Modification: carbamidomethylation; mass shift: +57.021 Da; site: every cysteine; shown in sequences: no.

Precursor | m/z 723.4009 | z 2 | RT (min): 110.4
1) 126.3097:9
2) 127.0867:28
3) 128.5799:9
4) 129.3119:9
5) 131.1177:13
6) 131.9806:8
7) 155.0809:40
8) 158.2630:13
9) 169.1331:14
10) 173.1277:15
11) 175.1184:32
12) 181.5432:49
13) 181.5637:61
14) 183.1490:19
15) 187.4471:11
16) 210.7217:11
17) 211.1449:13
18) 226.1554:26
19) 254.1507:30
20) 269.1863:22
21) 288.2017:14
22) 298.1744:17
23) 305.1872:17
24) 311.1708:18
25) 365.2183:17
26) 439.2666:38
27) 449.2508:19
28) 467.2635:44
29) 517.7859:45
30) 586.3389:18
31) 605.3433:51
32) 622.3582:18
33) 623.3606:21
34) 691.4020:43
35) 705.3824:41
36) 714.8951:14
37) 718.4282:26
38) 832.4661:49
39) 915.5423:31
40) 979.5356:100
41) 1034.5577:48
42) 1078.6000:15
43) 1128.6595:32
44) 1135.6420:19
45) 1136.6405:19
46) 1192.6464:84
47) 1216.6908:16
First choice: GPVGGVFNLAM[+15.9949]VLR
Probability correct: 99%
PTMs: oxidation on M11; Molecular formula: C65H108N18O17S; Theoretical neutral mass: 1444.7861 Da; Precursor mass error: +0.8 ppm; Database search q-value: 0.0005; Protein match: Fatty acid synthase (Fasn, P19096); Location: 1956-1969; Precursor neutral mass: 1444.787 Da; Cleavage: one end was not made by the enzyme
Peak assignments:
1) 126.3097:9 unknown
2) 127.0867:28 a2
3) 128.5799:9 unknown
4) 129.3119:9 unknown
5) 131.1177:13 unknown
6) 131.9806:8 unknown
7) 155.0809:40 b2
8) 158.2630:13 unknown
9) 169.1331:14 unknown
10) 173.1277:15 unknown
11) 175.1184:32 y1
12) 181.5432:49 unknown
13) 181.5637:61 unknown
14) 183.1490:19 unknown
15) 187.4471:11 unknown
16) 210.7217:11 unknown
17) 211.1449:13 unknown
18) 226.1554:26 a3
19) 254.1507:30 b3
20) 269.1863:22 unknown
21) 288.2017:14 y2
22) 298.1744:17 unknown
23) 305.1872:17 unknown
24) 311.1708:18 b4
25) 365.2183:17 unknown
26) 439.2666:38 a6
27) 449.2508:19 b6-H2O
28) 467.2635:44 b6
29) 517.7859:45 unknown
30) 586.3389:18 unknown
31) 605.3433:51 y5
32) 622.3582:18 unknown
33) 623.3606:21 unknown
34) 691.4020:43 parent-CH4SO++
35) 705.3824:41 unknown
36) 714.8951:14 unknown
37) 718.4282:26 y6
38) 832.4661:49 y7
39) 915.5423:31 y8-CH4SO
40) 979.5356:100 y8
41) 1034.5577:48 unknown
42) 1078.6000:15 y9
43) 1128.6595:32 unknown
44) 1135.6420:19 unknown
45) 1136.6405:19 unknown
46) 1192.6464:84 y11
47) 1216.6908:16 unknown

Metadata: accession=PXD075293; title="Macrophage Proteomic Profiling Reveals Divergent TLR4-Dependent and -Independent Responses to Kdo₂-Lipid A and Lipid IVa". The specimen is from Mus musculus. Conditions of this sample: strain: immortalized bone-marrow-derived macrophages (iBMDM); material: cells; genotype: wild type; treatment: Pam3CSK4 priming then transfected Kdo2-lipid A (double stimulation); time: 6 h priming then 24 h transfection. The peptides come from proteins digested with trypsin. The instrument in this experiment was LTQ Orbitrap Elite; ions were fragmented by HCD.